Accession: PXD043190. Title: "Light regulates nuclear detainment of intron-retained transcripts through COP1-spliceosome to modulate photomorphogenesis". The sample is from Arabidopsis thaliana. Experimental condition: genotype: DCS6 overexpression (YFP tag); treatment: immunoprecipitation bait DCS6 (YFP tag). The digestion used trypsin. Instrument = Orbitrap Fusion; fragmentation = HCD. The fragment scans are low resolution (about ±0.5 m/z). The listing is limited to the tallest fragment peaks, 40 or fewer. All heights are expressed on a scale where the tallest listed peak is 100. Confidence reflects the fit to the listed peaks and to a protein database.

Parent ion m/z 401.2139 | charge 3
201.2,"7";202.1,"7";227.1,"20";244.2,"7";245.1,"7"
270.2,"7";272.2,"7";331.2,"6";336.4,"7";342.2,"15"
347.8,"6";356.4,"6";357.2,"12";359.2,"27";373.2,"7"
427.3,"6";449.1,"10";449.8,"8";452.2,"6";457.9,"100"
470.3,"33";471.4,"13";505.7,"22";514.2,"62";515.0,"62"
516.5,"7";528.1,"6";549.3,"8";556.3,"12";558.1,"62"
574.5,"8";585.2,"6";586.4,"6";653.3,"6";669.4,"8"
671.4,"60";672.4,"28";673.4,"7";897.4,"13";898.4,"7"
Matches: {"SSLSRPSQPSR": "99%"}
PTMs: none; Chemical formula: C48H84N18O18; Precursor mass error: -1.0 ppm; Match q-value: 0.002; Protein match: Uncharacterized protein At4g28440 (At4g28440, O49453); Position in protein: 58-68; Organism: Arabidopsis thaliana; Order not shown by the fragments: S2-L3, S4-R5, S7-Q8, P9-R11
Ions assigned:
m/z 457.9: y8²⁺
m/z 514.2: y9²⁺ or b10²⁺
m/z 558.1: y10²⁺
m/z 671.4: y6
m/z 470.3: y4-NH3 or b9²⁺
m/z 672.4: y6 isotope
m/z 359.2: y3
m/z 342.2: y3-NH3
m/z 897.4: y8-NH3
m/z 357.2: b4-H2O
m/z 556.3: y5-H2O
m/z 574.5: y5
m/z 336.4: y6²⁺
m/z 898.4: y8-NH3 isotope
m/z 270.2: b3-H2O